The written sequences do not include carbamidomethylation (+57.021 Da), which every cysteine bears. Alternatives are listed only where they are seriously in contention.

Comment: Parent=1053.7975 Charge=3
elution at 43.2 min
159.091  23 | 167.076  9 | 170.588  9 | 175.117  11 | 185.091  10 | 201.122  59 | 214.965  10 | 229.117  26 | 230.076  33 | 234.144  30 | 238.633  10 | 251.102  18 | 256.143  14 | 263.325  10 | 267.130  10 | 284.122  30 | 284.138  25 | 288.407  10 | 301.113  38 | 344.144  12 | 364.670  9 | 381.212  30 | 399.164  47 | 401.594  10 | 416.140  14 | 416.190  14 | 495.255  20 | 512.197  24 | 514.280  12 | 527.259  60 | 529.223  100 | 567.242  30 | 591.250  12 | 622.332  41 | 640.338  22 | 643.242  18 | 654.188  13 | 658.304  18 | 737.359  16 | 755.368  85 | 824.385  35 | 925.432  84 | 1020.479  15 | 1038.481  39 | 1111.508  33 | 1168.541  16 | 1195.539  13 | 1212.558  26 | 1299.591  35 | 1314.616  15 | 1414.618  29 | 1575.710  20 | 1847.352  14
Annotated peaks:
159.091  W immonium
201.122  a2+
229.117  b2+
230.076  internal DN
234.144  y2+
251.102  internal YS
256.143  internal PW-CO
284.122  internal DPA
284.138  internal PW
301.113  internal DNA
344.144  b3+
381.212  y3+
399.164  internal PWD
495.255  y4+
512.197  b5-NH3+
527.259  internal PWDK
529.223  b5+
640.338  internal PWDKI
643.242  b6-NH3+
737.359  y6+
755.368  internal PWDKID
824.385  y7+
925.432  y8+
1111.508  y9+
1195.539  y10-NH3+
1212.558  y10+
1299.591  b11+
1414.618  b12+
Putative peptide: DIDNAMPWDKIDPADYSTWTSNQNFSK
Confidence in the match: 99%
Monoisotopic mass: 3158.3927 Da; Explained intensity: 72%; Backbone bonds with an ion: 13 of 26; Protein match: Carboxyl-terminal processing peptidase-1 (Fjoh_1430, A5FK03); Protein's organism: Flavobacterium johnsoniae; Order not fixed by the main ion series: D1-I2, N4-A5, M6-I11, P13-S17, N22-Q23, S26-K27

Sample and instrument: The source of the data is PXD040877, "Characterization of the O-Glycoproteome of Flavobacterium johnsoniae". Organism of origin: Flavobacterium johnsoniae UW101. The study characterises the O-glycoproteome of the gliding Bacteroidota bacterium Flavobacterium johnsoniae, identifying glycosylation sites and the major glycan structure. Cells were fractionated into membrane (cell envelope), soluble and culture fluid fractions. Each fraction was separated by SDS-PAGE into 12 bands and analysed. Sample details: strain: UW101; material: soluble fraction; extract: SDS-PAGE gel bands, trypsin digest. enzyme=trypsin. Instrument | Orbitrap Fusion Lumos.